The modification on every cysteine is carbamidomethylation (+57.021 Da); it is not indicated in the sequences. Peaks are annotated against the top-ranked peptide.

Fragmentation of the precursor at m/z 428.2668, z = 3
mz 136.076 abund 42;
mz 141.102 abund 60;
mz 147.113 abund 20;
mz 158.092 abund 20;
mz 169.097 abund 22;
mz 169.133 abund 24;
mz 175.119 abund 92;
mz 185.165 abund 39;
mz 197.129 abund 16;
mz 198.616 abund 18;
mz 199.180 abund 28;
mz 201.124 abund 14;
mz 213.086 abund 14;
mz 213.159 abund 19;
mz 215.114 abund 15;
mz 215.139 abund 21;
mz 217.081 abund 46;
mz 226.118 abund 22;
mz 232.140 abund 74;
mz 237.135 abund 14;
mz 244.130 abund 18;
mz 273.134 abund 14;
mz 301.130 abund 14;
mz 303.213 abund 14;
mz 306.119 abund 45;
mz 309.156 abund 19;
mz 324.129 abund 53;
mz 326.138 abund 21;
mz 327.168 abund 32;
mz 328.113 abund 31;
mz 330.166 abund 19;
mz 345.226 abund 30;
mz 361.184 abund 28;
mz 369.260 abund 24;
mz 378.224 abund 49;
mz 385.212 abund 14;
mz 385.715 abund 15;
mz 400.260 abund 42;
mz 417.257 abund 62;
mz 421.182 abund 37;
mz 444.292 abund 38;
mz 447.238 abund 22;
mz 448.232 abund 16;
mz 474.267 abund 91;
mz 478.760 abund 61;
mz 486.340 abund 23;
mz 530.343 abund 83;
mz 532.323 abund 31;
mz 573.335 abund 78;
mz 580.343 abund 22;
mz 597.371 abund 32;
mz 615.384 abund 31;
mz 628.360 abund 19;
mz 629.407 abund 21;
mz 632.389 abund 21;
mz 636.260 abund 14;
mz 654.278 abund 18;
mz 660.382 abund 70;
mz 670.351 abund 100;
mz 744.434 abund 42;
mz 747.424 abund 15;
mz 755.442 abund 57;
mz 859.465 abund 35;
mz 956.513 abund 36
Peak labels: y1 +R = 175.119, y2 +G = 232.140, y3 +E = 361.184, y4 +L = 474.267, y5 +V = 573.335, b5 = 597.371, y1-17 = 158.092, y2-17 = 215.114, b3-18^2 = 169.133, b5-17 = 580.343
Assignment: KIINQLVLEGR
Assignment confidence: 99%
PTMs: none
Molecular formula: C57H103N17O16
Calculated monoisotopic mass: 1281.7769 Da
Error: +1.3 ppm
Bond coverage: 6 of 10
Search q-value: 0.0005
Source protein: Ornithine cyclodeaminase (OCD) (ocd, Q1LPC4)
Residues: 283-293
Taxon: Cupriavidus metallidurans

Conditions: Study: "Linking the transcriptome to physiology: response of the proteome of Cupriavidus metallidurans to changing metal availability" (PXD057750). Sample source (organism): Cupriavidus metallidurans CH34. Experimental condition: medium: Tris-buffered mineral salt medium with sodium gluconate. Proteins were proteolysed with trypsin. Fragmentation by HCD; spectra measured on Orbitrap Exploris 480.